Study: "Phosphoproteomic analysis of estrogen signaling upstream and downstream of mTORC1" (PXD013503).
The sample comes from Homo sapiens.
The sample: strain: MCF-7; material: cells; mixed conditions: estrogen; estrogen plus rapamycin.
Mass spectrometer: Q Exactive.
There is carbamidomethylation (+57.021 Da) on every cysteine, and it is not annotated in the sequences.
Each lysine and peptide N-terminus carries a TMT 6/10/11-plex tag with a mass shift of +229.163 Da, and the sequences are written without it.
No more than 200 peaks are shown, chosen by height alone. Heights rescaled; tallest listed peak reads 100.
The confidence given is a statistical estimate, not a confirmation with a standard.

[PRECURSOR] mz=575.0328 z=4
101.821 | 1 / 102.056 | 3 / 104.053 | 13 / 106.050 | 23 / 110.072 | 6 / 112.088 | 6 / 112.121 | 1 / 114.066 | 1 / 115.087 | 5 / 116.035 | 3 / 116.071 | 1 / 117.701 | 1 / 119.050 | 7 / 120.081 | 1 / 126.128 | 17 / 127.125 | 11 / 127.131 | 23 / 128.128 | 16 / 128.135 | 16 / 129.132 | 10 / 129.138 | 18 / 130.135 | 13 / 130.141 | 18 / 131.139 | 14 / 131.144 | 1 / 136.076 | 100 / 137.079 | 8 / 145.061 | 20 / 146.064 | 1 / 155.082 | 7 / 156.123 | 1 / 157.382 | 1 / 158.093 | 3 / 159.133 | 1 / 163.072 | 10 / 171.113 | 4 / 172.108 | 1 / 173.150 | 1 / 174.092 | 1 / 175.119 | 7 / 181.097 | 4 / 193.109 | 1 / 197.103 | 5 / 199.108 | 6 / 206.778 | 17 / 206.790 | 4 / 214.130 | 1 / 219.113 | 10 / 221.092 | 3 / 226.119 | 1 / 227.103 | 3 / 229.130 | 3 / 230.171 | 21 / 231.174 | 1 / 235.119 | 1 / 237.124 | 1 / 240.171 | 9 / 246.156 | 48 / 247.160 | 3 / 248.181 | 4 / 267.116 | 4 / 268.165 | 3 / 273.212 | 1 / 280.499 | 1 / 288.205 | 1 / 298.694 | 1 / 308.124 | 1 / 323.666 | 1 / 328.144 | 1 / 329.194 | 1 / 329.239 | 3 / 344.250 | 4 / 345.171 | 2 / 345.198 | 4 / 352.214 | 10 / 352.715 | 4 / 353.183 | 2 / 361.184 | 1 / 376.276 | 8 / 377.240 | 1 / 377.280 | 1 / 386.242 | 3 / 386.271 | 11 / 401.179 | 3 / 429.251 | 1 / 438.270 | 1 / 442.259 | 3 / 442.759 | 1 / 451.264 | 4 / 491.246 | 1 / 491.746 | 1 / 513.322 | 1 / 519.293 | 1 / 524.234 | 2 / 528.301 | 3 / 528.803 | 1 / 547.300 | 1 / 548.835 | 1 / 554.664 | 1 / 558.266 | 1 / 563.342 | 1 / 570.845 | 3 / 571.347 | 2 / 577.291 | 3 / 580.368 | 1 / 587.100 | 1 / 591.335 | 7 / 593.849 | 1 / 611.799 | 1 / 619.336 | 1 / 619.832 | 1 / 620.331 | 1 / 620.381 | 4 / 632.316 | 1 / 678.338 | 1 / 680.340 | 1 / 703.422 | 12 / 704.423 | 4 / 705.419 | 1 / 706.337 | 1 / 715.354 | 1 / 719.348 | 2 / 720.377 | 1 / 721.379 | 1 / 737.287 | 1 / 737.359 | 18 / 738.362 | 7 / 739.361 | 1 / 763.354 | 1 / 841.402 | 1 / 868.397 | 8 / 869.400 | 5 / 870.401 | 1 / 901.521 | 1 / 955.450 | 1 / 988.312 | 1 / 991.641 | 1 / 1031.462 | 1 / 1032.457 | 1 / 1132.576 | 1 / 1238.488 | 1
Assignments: imm. M = 104.053, y1 = 106.050, imm. H = 110.072, imm. R-NH3 = 112.088, reporter ion = 126.128, reporter ion = 127.125, reporter ion = 127.131, reporter ion = 128.128, reporter ion = 128.135, reporter ion = 129.132, reporter ion = 129.138, reporter ion = 130.135, reporter ion = 130.141, reporter ion = 131.139, reporter ion = 131.144, imm. Y = 136.076, imm. Y M+1 = 137.079, y2-H2O = 145.061, y2-H2O M+1 = 146.064, PG internal = 155.082, y2 = 163.072, GI internal = 171.113, PT-H2O internal = 181.097, PT internal = 199.108, GR internal = 214.130, YG internal = 221.092, cleaved tag = 230.171, cleaved tag M+1 = 231.174, PH internal = 235.119, PGI internal = 268.165, y3-H2O = 308.124, MGR internal = 345.171, b4-H3PO4^2 = 352.214, b4-H3PO4^2 M+1 = 352.715, PTPG internal = 353.183, b1 = 386.271, b6-H3PO4^2 = 451.264, b6-H2O^2 = 491.246, b6-H2O^2 M+1 = 491.746, y5 = 524.234, b8-H3PO4^2 = 528.301, b8-H3PO4^2 M+1 = 528.803, b8^2 = 577.291, b3 = 620.381, y6 = 680.340, b4-H3PO4 = 703.422, b4-H3PO4 M+1 = 704.423, b4-H3PO4 M+2 = 705.419, b10^2 = 715.354, y7-H2O = 719.348, y7 = 737.359, y7 M+1 = 738.362, y7 M+2 = 739.361, y8 = 868.397, y8 M+1 = 869.400, y8 M+2 = 870.401, b6-H3PO4 = 901.521, y9 = 1031.462, y9 M+1 = 1032.457
Ranking:
1) RPHT[+79.9663]PTPGIYMGRPTYGS (0.95)
Modified residues: phosphorylation on T4
Error: -0.3 ppm
Explained intensity: 69%
Cleavages seen: 10 of 17
From protein: Transformer-2 protein homolog beta (TRA2B, P62995)
Location: 198-215
Observed mass: 2296.102 Da
Order not shown by the fragments: P2-H3, T4-G8, P14-Y16